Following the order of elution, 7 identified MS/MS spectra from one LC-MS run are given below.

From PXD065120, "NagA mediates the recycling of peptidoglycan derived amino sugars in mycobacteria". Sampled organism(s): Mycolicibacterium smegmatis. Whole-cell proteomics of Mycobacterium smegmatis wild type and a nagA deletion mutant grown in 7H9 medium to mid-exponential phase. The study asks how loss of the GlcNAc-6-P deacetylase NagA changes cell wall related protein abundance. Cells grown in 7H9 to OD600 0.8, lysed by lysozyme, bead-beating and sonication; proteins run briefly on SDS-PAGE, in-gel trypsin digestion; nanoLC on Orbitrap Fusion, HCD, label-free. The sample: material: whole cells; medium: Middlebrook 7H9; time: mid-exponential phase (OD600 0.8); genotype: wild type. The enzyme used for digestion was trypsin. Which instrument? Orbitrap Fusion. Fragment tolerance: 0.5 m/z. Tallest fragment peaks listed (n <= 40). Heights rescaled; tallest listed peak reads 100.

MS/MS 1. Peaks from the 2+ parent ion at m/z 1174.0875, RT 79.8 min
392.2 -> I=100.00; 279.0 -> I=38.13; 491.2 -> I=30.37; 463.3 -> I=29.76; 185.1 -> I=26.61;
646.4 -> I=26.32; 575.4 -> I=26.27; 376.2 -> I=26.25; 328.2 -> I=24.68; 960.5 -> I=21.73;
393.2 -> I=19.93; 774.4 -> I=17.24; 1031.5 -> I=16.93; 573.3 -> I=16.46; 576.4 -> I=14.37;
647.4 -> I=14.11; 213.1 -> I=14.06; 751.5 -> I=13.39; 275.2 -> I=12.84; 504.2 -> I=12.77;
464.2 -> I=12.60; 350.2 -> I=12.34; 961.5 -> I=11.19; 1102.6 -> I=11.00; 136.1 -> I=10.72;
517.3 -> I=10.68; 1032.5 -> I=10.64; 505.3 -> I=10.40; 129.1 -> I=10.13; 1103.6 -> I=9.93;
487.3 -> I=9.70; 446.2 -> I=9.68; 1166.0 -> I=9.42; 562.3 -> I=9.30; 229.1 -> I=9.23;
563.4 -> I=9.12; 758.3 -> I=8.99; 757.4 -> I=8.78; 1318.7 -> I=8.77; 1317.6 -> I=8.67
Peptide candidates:
1. YDLVIAGGGPSGSAAAWQAAQTGAK	almost certain
Mods: none; Intensity explained: 67%; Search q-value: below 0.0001
Identified fragments:
392.2 -> I=100.00 [b3]; 279.0 -> I=38.13 [b2]; 491.2 -> I=30.37 [b4]; 463.3 -> I=29.76 [a4]; 185.1 -> I=26.61 [none];
646.4 -> I=26.32 [y7]; 575.4 -> I=26.27 [y6]; 376.2 -> I=26.25 [y4]; 328.2 -> I=24.68 [none]; 960.5 -> I=21.73 [y9];
393.2 -> I=19.93 [b3+i]; 774.4 -> I=17.24 [y8]; 1031.5 -> I=16.93 [y10]; 573.3 -> I=16.46 [none]; 576.4 -> I=14.37 [none];
647.4 -> I=14.11 [none]; 213.1 -> I=14.06 [none]; 751.5 -> I=13.39 [y16^2]; 275.2 -> I=12.84 [y3]; 504.2 -> I=12.77 [y5];
464.2 -> I=12.60 [none]; 350.2 -> I=12.34 [none]; 961.5 -> I=11.19 [y9+i]; 1102.6 -> I=11.00 [y11]; 136.1 -> I=10.72 [none];
517.3 -> I=10.68 [none]; 1032.5 -> I=10.64 [y10+i]; 505.3 -> I=10.40 [none]; 129.1 -> I=10.13 [y1-H2O]; 1103.6 -> I=9.93 [none];
487.3 -> I=9.70 [y5-NH3]; 446.2 -> I=9.68 [none]; 1166.0 -> I=9.42 [none]; 562.3 -> I=9.30 [none]; 229.1 -> I=9.23 [none];
563.4 -> I=9.12 [none]; 758.3 -> I=8.99 [none]; 757.4 -> I=8.78 [y8-NH3]; 1318.7 -> I=8.77 [y14+i]; 1317.6 -> I=8.67 [y14]

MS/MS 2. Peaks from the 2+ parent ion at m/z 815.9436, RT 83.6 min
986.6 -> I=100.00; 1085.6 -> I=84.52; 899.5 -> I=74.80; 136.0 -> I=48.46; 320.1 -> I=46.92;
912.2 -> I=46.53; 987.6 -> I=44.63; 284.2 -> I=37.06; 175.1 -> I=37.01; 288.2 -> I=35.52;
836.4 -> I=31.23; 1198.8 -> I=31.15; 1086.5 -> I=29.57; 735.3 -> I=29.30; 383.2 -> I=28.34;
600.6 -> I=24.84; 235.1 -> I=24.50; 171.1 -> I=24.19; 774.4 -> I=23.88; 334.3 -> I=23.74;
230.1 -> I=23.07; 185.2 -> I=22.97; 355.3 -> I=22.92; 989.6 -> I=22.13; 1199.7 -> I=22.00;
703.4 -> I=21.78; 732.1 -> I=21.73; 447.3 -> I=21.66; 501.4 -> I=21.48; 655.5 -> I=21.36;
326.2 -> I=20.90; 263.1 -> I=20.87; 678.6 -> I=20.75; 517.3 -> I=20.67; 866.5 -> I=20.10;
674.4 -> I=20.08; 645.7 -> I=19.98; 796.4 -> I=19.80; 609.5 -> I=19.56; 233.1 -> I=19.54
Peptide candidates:
1. VYGLLVSPVGEDLNR	almost certain
Mods: none; Intensity explained: 49%; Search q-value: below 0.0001
Identified fragments:
986.6 -> I=100.00 [y9]; 1085.6 -> I=84.52 [y10]; 899.5 -> I=74.80 [y8]; 136.0 -> I=48.46 [immonium Y]; 320.1 -> I=46.92 [b3];
912.2 -> I=46.53 [none]; 987.6 -> I=44.63 [y9+i]; 284.2 -> I=37.06 [none]; 175.1 -> I=37.01 [y1]; 288.2 -> I=35.52 [none];
836.4 -> I=31.23 [none]; 1198.8 -> I=31.15 [y11]; 1086.5 -> I=29.57 [y10+i]; 735.3 -> I=29.30 [none]; 383.2 -> I=28.34 [none];
600.6 -> I=24.84 [none]; 235.1 -> I=24.50 [a2]; 171.1 -> I=24.19 [none]; 774.4 -> I=23.88 [none]; 334.3 -> I=23.74 [none];
230.1 -> I=23.07 [none]; 185.2 -> I=22.97 [none]; 355.3 -> I=22.92 [none]; 989.6 -> I=22.13 [none]; 1199.7 -> I=22.00 [y11+i];
703.4 -> I=21.78 [y6]; 732.1 -> I=21.73 [none]; 447.3 -> I=21.66 [none]; 501.4 -> I=21.48 [none]; 655.5 -> I=21.36 [none];
326.2 -> I=20.90 [none]; 263.1 -> I=20.87 [b2]; 678.6 -> I=20.75 [none]; 517.3 -> I=20.67 [y4]; 866.5 -> I=20.10 [none];
674.4 -> I=20.08 [none]; 645.7 -> I=19.98 [none]; 796.4 -> I=19.80 [none]; 609.5 -> I=19.56 [none]; 233.1 -> I=19.54 [none]

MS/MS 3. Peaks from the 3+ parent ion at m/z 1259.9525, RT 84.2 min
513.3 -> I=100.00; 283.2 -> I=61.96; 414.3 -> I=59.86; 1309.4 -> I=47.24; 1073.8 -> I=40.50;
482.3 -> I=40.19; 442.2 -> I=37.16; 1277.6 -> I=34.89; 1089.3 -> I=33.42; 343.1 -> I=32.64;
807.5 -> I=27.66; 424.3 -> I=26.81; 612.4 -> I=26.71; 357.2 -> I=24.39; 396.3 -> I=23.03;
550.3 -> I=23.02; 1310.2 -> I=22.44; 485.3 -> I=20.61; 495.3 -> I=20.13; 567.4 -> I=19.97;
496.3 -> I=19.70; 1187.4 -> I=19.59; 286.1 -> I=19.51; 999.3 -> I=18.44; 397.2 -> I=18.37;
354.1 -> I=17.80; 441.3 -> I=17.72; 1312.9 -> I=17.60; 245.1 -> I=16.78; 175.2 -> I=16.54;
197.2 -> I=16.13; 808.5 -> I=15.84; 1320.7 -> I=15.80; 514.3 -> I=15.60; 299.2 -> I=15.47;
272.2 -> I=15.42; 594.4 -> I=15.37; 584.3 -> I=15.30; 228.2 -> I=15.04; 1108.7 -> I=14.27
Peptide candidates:
1. AVGVDAVPGQPVAPM(+15.99)PVPASTYHLSPDATEPLDSYGR	highly likely
Mods: oxidation on M15; Intensity explained: 55%; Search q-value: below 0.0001
Identified fragments:
513.3 -> I=100.00 [b6]; 283.2 -> I=61.96 [none]; 414.3 -> I=59.86 [a5]; 1309.4 -> I=47.24 [y24^2]; 1073.8 -> I=40.50 [none];
482.3 -> I=40.19 [y4]; 442.2 -> I=37.16 [b5]; 1277.6 -> I=34.89 [none]; 1089.3 -> I=33.42 [y20^2]; 343.1 -> I=32.64 [none];
807.5 -> I=27.66 [y7]; 424.3 -> I=26.81 [b5-H2O]; 612.4 -> I=26.71 [b7]; 357.2 -> I=24.39 [none]; 396.3 -> I=23.03 [none];
550.3 -> I=23.02 [none]; 1310.2 -> I=22.44 [none]; 485.3 -> I=20.61 [a6]; 495.3 -> I=20.13 [b6-H2O]; 567.4 -> I=19.97 [none];
496.3 -> I=19.70 [none]; 1187.4 -> I=19.59 [y22^2]; 286.1 -> I=19.51 [none]; 999.3 -> I=18.44 [none]; 397.2 -> I=18.37 [none];
354.1 -> I=17.80 [none]; 441.3 -> I=17.72 [none]; 1312.9 -> I=17.60 [none]; 245.1 -> I=16.78 [none]; 175.2 -> I=16.54 [y1];
197.2 -> I=16.13 [none]; 808.5 -> I=15.84 [y7+i]; 1320.7 -> I=15.80 [y12]; 514.3 -> I=15.60 [b6+i]; 299.2 -> I=15.47 [y5^2 or a4];
272.2 -> I=15.42 [none]; 594.4 -> I=15.37 [b7-H2O]; 584.3 -> I=15.30 [none]; 228.2 -> I=15.04 [b3]; 1108.7 -> I=14.27 [y10]

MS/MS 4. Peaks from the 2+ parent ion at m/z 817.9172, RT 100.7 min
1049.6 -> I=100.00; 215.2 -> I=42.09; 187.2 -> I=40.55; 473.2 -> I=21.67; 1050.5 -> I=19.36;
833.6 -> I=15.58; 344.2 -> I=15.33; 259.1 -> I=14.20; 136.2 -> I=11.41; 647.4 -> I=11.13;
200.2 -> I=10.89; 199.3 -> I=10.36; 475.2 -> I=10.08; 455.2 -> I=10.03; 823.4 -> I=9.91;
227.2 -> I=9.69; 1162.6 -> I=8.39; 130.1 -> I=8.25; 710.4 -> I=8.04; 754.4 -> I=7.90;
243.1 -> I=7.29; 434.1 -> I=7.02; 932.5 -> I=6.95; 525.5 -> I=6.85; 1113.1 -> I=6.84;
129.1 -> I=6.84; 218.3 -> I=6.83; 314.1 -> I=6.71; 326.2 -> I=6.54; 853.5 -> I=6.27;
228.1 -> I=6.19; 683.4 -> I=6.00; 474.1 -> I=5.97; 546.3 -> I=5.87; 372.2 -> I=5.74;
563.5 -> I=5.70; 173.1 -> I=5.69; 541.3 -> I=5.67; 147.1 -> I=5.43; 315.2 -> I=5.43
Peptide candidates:
1. TLEEIPELFESATR	almost certain
Mods: none; Intensity explained: 61%; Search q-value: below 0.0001
Identified fragments:
1049.6 -> I=100.00 [y9]; 215.2 -> I=42.09 [b2]; 187.2 -> I=40.55 [a2]; 473.2 -> I=21.67 [b4]; 1050.5 -> I=19.36 [y9+i];
833.6 -> I=15.58 [none]; 344.2 -> I=15.33 [b3]; 259.1 -> I=14.20 [none]; 136.2 -> I=11.41 [none]; 647.4 -> I=11.13 [none];
200.2 -> I=10.89 [none]; 199.3 -> I=10.36 [none]; 475.2 -> I=10.08 [none]; 455.2 -> I=10.03 [b4-H2O]; 823.4 -> I=9.91 [y7];
227.2 -> I=9.69 [none]; 1162.6 -> I=8.39 [y10]; 130.1 -> I=8.25 [none]; 710.4 -> I=8.04 [y6]; 754.4 -> I=7.90 [none];
243.1 -> I=7.29 [none]; 434.1 -> I=7.02 [y4]; 932.5 -> I=6.95 [none]; 525.5 -> I=6.85 [y9^2]; 1113.1 -> I=6.84 [none];
129.1 -> I=6.84 [none]; 218.3 -> I=6.83 [none]; 314.1 -> I=6.71 [none]; 326.2 -> I=6.54 [b3-H2O]; 853.5 -> I=6.27 [none];
228.1 -> I=6.19 [none]; 683.4 -> I=6.00 [b6]; 474.1 -> I=5.97 [b4+i]; 546.3 -> I=5.87 [y5-NH3]; 372.2 -> I=5.74 [none];
563.5 -> I=5.70 [none]; 173.1 -> I=5.69 [none]; 541.3 -> I=5.67 [none]; 147.1 -> I=5.43 [none]; 315.2 -> I=5.43 [none]

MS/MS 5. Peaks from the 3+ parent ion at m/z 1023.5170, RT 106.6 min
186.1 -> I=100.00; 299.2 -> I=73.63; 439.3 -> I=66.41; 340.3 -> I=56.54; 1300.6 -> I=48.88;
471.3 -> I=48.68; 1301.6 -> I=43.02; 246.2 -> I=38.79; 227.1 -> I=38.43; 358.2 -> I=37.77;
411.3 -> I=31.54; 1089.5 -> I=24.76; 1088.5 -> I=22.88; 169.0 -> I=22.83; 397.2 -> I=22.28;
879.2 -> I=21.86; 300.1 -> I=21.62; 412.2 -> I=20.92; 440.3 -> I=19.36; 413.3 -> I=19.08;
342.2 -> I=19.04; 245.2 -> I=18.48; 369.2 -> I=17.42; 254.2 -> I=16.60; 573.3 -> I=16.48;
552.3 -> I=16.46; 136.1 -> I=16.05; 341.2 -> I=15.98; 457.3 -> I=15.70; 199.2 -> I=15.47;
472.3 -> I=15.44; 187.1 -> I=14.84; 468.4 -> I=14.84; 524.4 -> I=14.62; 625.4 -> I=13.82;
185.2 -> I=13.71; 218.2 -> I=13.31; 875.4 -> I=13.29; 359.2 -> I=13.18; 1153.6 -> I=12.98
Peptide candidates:
1. GQILYDAPELVIPFLVPDGAHSYPDDAR	highly likely
Mods: none; Intensity explained: 37%; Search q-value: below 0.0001
Identified fragments:
186.1 -> I=100.00 [b2]; 299.2 -> I=73.63 [b3]; 439.3 -> I=66.41 [none]; 340.3 -> I=56.54 [none]; 1300.6 -> I=48.88 [y12];
471.3 -> I=48.68 [none]; 1301.6 -> I=43.02 [y12+i]; 246.2 -> I=38.79 [y2]; 227.1 -> I=38.43 [none]; 358.2 -> I=37.77 [none];
411.3 -> I=31.54 [none]; 1089.5 -> I=24.76 [none]; 1088.5 -> I=22.88 [y10]; 169.0 -> I=22.83 [b2-NH3]; 397.2 -> I=22.28 [none];
879.2 -> I=21.86 [y16^2]; 300.1 -> I=21.62 [none]; 412.2 -> I=20.92 [none]; 440.3 -> I=19.36 [none]; 413.3 -> I=19.08 [none];
342.2 -> I=19.04 [none]; 245.2 -> I=18.48 [none]; 369.2 -> I=17.42 [none]; 254.2 -> I=16.60 [none]; 573.3 -> I=16.48 [y5];
552.3 -> I=16.46 [none]; 136.1 -> I=16.05 [immonium Y]; 341.2 -> I=15.98 [none]; 457.3 -> I=15.70 [none]; 199.2 -> I=15.47 [none];
472.3 -> I=15.44 [none]; 187.1 -> I=14.84 [none]; 468.4 -> I=14.84 [none]; 524.4 -> I=14.62 [none]; 625.4 -> I=13.82 [none];
185.2 -> I=13.71 [none]; 218.2 -> I=13.31 [none]; 875.4 -> I=13.29 [none]; 359.2 -> I=13.18 [none]; 1153.6 -> I=12.98 [none]

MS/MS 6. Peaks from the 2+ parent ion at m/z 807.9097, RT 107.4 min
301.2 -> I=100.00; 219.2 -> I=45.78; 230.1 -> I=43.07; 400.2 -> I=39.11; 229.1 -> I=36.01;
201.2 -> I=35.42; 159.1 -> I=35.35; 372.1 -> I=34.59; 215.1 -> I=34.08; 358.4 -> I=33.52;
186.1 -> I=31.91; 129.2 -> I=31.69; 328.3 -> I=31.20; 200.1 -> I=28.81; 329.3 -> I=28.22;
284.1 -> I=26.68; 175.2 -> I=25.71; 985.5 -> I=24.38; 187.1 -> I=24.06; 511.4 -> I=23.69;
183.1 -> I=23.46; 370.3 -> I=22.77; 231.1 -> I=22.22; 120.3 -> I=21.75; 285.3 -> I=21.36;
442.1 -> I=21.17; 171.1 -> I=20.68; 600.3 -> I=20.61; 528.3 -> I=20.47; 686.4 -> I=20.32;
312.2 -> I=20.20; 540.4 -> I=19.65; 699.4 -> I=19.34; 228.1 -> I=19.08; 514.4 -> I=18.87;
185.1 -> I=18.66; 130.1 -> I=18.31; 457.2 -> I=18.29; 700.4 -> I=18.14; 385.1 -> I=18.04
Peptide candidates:
1. LDVWNASAQVANDVL	highly likely
Mods: none; Intensity explained: 20%; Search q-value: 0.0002
Identified fragments:
301.2 -> I=100.00 [none]; 219.2 -> I=45.78 [none]; 230.1 -> I=43.07 [none]; 400.2 -> I=39.11 [none]; 229.1 -> I=36.01 [b2];
201.2 -> I=35.42 [a2]; 159.1 -> I=35.35 [immonium W]; 372.1 -> I=34.59 [none]; 215.1 -> I=34.08 [none]; 358.4 -> I=33.52 [none];
186.1 -> I=31.91 [none]; 129.2 -> I=31.69 [none]; 328.3 -> I=31.20 [b3]; 200.1 -> I=28.81 [none]; 329.3 -> I=28.22 [none];
284.1 -> I=26.68 [none]; 175.2 -> I=25.71 [none]; 985.5 -> I=24.38 [b9]; 187.1 -> I=24.06 [none]; 511.4 -> I=23.69 [none];
183.1 -> I=23.46 [none]; 370.3 -> I=22.77 [none]; 231.1 -> I=22.22 [none]; 120.3 -> I=21.75 [none]; 285.3 -> I=21.36 [none];
442.1 -> I=21.17 [none]; 171.1 -> I=20.68 [none]; 600.3 -> I=20.61 [a5]; 528.3 -> I=20.47 [none]; 686.4 -> I=20.32 [none];
312.2 -> I=20.20 [none]; 540.4 -> I=19.65 [none]; 699.4 -> I=19.34 [b6]; 228.1 -> I=19.08 [none]; 514.4 -> I=18.87 [b4];
185.1 -> I=18.66 [none]; 130.1 -> I=18.31 [none]; 457.2 -> I=18.29 [none]; 700.4 -> I=18.14 [none]; 385.1 -> I=18.04 [none]

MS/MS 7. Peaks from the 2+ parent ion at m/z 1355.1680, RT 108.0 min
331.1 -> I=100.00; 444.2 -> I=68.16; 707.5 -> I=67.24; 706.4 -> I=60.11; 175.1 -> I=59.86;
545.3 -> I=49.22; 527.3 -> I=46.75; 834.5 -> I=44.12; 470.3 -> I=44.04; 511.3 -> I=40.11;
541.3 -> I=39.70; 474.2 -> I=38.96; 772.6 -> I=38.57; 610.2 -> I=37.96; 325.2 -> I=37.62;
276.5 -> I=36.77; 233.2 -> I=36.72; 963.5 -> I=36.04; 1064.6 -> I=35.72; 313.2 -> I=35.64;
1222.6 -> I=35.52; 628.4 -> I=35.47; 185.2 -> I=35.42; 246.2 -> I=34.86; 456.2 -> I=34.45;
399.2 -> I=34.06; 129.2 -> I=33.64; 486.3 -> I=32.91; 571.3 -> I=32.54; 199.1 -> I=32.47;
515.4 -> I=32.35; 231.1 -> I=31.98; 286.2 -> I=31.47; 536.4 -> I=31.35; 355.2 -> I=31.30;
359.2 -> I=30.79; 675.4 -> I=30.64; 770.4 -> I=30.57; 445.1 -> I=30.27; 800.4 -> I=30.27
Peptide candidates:
1. SDQITTTAGDAVTILSATEC(+57.02)WDLLK	highly likely
Mods: carbamidomethylation on C20; Intensity explained: 40%; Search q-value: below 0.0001
Identified fragments:
331.1 -> I=100.00 [b3]; 444.2 -> I=68.16 [b4]; 707.5 -> I=67.24 [none]; 706.4 -> I=60.11 [none]; 175.1 -> I=59.86 [a2];
545.3 -> I=49.22 [b5]; 527.3 -> I=46.75 [b5-H2O]; 834.5 -> I=44.12 [y6]; 470.3 -> I=44.04 [none]; 511.3 -> I=40.11 [none];
541.3 -> I=39.70 [none]; 474.2 -> I=38.96 [none]; 772.6 -> I=38.57 [none]; 610.2 -> I=37.96 [none]; 325.2 -> I=37.62 [none];
276.5 -> I=36.77 [none]; 233.2 -> I=36.72 [none]; 963.5 -> I=36.04 [y7]; 1064.6 -> I=35.72 [y8]; 313.2 -> I=35.64 [none];
1222.6 -> I=35.52 [y10]; 628.4 -> I=35.47 [b6-H2O]; 185.2 -> I=35.42 [b2-H2O]; 246.2 -> I=34.86 [none]; 456.2 -> I=34.45 [none];
399.2 -> I=34.06 [none]; 129.2 -> I=33.64 [y1-H2O]; 486.3 -> I=32.91 [none]; 571.3 -> I=32.54 [none]; 199.1 -> I=32.47 [none];
515.4 -> I=32.35 [none]; 231.1 -> I=31.98 [none]; 286.2 -> I=31.47 [none]; 536.4 -> I=31.35 [none]; 355.2 -> I=31.30 [y3-H2O];
359.2 -> I=30.79 [none]; 675.4 -> I=30.64 [none]; 770.4 -> I=30.57 [none]; 445.1 -> I=30.27 [none]; 800.4 -> I=30.27 [b8-H2O]